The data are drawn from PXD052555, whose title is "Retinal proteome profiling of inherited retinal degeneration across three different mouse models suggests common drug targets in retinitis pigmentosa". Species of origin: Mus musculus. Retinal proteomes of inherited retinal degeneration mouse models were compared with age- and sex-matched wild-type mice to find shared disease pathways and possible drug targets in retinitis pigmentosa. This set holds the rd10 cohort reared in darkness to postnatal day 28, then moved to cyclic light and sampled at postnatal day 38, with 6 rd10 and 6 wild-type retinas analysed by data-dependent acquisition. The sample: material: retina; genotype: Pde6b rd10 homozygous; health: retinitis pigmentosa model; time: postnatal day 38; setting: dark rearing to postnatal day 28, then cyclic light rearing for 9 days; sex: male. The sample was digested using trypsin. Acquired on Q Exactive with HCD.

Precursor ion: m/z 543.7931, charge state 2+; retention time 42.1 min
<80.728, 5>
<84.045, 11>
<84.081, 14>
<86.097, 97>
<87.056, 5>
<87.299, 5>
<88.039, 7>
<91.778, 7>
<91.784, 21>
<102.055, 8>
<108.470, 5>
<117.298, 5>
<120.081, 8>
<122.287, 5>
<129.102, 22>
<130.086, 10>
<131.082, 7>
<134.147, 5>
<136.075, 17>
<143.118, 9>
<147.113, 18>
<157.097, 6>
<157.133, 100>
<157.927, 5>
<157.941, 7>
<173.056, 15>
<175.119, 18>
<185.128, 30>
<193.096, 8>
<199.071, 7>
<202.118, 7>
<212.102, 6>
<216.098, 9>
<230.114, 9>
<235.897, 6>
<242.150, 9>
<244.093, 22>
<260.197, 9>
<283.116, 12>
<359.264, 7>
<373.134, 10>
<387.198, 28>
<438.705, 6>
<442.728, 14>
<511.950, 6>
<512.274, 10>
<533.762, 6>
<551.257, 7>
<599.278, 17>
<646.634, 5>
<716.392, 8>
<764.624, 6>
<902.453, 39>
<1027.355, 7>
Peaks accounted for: y1 147.113; y2 260.197; y3 359.264; y6 716.392; y8 902.453; b2 185.128; b3 242.150; b6 599.278; y1-18 129.102; y1-17 130.086; y8-18^2+ 442.728; a2 157.133; int(EN-28) 216.098; int(EN) 244.093; Imm-E-18 84.045; Imm-K-17 84.081; Imm-L/I 86.097; Imm-N 87.056; Imm-E 102.055
Top hit: ALGENNEVLK (confidence 99%)
Elemental formula: C46H79N13O17; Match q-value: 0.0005; Peptide ends: one end was not made by the enzyme; Order not fixed by the main ion series: A1-L2